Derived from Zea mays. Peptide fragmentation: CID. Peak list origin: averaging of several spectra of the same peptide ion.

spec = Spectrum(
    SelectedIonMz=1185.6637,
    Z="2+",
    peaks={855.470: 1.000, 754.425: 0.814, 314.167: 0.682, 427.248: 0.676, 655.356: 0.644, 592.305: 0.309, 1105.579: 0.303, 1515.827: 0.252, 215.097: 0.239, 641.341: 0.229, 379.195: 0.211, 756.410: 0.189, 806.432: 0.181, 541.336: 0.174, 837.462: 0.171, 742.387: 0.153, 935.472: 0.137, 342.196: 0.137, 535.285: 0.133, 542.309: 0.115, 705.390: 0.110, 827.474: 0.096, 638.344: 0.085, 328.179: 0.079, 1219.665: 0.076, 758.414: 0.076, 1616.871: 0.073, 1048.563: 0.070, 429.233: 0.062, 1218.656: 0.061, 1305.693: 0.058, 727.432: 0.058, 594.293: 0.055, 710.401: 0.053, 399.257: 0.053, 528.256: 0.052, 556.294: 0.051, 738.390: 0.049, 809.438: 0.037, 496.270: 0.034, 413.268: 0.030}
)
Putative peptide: DVVLLDVTPLSLGLETLGGVMTK - 0.99
PTMs: none | Calculated monoisotopic mass: 2369.3128 Da | Residues the ladder does not order: D1-V2, L5-D6, P9-L10, G19-V20, M21-K23
Peaks accounted for: y3 379.195; y5 535.285; y6 592.305; y7 705.390; y8 806.432; y9 935.472; y10 1048.563; y11 1105.579; y12 1218.656; y13 1305.693; y15 1515.827; y15(2+) 758.414; y16 1616.871; b2 215.097; b3 314.167; b4 427.248; b6 655.356; b7 754.425; b8 855.470; b8-H2O 837.462; a4 399.257; a8 827.474; LDV internal 328.179; LLD internal 342.196; LDVT internal 429.233; y12 13C 1219.665